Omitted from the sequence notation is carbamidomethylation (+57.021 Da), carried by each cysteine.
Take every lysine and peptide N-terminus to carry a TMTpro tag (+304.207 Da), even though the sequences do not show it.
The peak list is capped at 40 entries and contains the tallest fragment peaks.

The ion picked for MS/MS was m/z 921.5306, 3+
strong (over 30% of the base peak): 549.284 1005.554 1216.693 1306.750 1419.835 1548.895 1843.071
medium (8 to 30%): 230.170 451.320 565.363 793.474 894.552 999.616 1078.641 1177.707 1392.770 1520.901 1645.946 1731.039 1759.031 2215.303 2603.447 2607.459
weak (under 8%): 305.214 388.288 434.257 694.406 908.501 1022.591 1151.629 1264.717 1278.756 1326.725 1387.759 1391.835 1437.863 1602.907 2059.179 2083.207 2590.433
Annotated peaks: 451.32: y1 +K | 565.36: y2 +N | 694.41: y3 +E | 793.47: y4 +V | 908.50: y5 +D | 1005.55: y6 +P | 434.26: b1 +E | 549.28: b2 +D | 1078.64: b4 +PK | 1177.71: b5 +V | 1306.75: b6 +E | 1419.84: b7 +I | 1326.73: y9-NH3 | 1278.76: a6 | 1391.84: a7 | 999.62: internal PKVEIQ | 305.21: intact tag
Possible sequences:
1. EDPKVEIQPLPDVENK, almost certain, 99%
Modifications: only the fixed ones; Theoretical neutral mass: 2761.5683 Da; Error: +0.6 ppm; Share of listed intensity explained: 45%; Cleavages seen: 12 of 15; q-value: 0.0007; From protein: MAP7 domain-containing protein 2 (Map7d2, D4A4L4); Organism: Rattus norvegicus; Neutral mass: 2761.570 Da; Residues the ladder does not order: P3-K4, Q8-L10

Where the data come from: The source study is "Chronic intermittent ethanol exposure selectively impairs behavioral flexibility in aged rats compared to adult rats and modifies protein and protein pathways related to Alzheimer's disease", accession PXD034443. Species of origin: Rattus norvegicus. Experimental condition: material: hippocampus; time: young adult (8 weeks old at start); tmt mix: ethanol gavage and water gavage rats; fraction: 19. Peptides were generated by digestion with trypsin. The data come from Q Exactive HF.